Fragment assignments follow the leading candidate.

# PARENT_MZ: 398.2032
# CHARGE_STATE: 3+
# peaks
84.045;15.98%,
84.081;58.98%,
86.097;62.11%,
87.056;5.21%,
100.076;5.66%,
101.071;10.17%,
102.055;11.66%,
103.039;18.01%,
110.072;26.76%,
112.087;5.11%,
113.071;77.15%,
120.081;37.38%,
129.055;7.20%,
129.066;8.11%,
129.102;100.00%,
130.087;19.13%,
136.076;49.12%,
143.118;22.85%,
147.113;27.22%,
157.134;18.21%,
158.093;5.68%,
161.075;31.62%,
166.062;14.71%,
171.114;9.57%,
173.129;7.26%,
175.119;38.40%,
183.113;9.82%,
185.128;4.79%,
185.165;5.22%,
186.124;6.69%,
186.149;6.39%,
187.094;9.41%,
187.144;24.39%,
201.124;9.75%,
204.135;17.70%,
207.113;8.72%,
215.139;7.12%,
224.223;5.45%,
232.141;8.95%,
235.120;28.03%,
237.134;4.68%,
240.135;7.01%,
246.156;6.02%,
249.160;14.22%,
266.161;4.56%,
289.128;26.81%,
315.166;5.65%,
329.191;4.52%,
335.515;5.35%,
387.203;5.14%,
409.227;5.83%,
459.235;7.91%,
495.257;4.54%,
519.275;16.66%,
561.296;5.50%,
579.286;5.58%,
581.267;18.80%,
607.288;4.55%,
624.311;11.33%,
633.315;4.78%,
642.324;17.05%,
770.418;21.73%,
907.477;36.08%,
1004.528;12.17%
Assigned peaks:
y1	147.113
y2	204.135
y4	495.257
y5	642.324
y6	770.418
y7	907.477
y8	1004.528
y8+++	335.515
y1-H2O	129.102
y1-NH3	130.087
y2-H2O	186.124
y3-NH3	315.166
a2	161.075
Q-NH3 immonium	84.045
K-NH3 immonium	84.081
Q immonium	101.071
H immonium	110.072
F immonium	120.081
Y immonium	136.076
Best hit: GMPHKFYQGK [very strong, 99%]
Calculated monoisotopic mass: 1191.5859 Da
Error: +1.6 ppm
Matched intensity: 46%
Measured neutral mass: 1191.588 Da

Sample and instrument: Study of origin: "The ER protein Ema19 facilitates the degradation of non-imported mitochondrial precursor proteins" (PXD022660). The study covers Chlamydomonas reinhardtii and Saccharomyces cerevisiae. Experimental condition: material: cell lysate; medium: full medium with 2% glucose; extract: GFP-Trap co-immunoprecipitation, on-bead tryptic digest. Enzyme: trypsin. For these measurements the instrument was Q Exactive HF. The software merged each recognised isotope cluster into one peak at charge 1.